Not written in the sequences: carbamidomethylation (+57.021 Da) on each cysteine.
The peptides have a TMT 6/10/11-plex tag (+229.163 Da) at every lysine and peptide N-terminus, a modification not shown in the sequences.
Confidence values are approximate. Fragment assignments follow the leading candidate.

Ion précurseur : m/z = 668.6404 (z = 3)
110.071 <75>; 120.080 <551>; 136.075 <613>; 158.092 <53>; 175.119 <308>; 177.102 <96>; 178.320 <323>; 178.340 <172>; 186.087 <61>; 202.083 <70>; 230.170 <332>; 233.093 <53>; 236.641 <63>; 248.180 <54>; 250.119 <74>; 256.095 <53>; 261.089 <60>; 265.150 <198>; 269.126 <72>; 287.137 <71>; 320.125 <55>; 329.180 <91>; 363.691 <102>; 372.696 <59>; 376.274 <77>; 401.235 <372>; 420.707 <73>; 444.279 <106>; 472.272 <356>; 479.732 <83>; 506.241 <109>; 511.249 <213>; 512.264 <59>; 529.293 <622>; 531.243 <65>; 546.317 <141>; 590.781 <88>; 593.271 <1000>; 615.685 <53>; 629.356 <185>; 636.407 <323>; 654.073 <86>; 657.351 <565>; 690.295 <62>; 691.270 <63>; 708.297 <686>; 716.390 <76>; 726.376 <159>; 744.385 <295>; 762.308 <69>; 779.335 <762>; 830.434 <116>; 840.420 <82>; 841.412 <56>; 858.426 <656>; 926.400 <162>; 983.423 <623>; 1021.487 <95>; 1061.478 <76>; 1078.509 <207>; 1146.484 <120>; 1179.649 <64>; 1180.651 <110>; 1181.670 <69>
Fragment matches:
| m/z | ion |
|---|---|
| 120.080 | immonium F |
| 136.075 | immonium Y |
| 158.092 | y1-NH3 |
| 175.119 | y1 |
| 186.087 | internal NA |
| 202.083 | internal SN |
| 230.170 | intact tag |
| 261.089 | internal ME |
| 287.137 | y2-NH3 |
| 401.235 | b2 |
| 444.279 | a3 |
| 472.272 | b3 |
| 506.241 | y4 |
| 512.264 | b4-NH3 |
| 529.293 | b4 |
| 593.271 | y5 |
| 629.356 | a5 |
| 657.351 | b5 |
| 691.270 | y6-NH3 |
| 708.297 | y6 |
| 716.390 | a6 |
| 726.376 | b6-H2O |
| 744.385 | b6 |
| 762.308 | y7-NH3 |
| 779.335 | y7 |
| 830.434 | a7 |
| 840.420 | b7-H2O |
| 858.426 | b7 |
| 926.400 | y8 |
| 983.423 | y9 |
| 1021.487 | b8 |
| 1061.478 | b9-NH3 |
| 1078.509 | b9 |
| 1146.484 | y10 |
Peptide call: GNAGQSNYGFAN(deam)SAMER
Estimated probability: 99%
Chemical formula: C80[13C]4H127N24[15N]O30S
Calculated monoisotopic mass: 2002.9006 Da
Share of listed intensity explained: 76%
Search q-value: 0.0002
Protein match: Fatty acid synthase (FASN, P49327)
Location: 2027-2043
Neutral mass: 2002.899 Da
Order not fixed by the main ion series: G1-N2, A14-E16

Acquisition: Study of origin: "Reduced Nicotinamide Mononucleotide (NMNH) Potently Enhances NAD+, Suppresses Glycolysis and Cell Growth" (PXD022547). Sample from Homo sapiens. Experimental condition: material: cultured cells. Proteolysis: trypsin. Fragmentation was carried out by HCD, with Orbitrap Fusion Lumos as the instrument.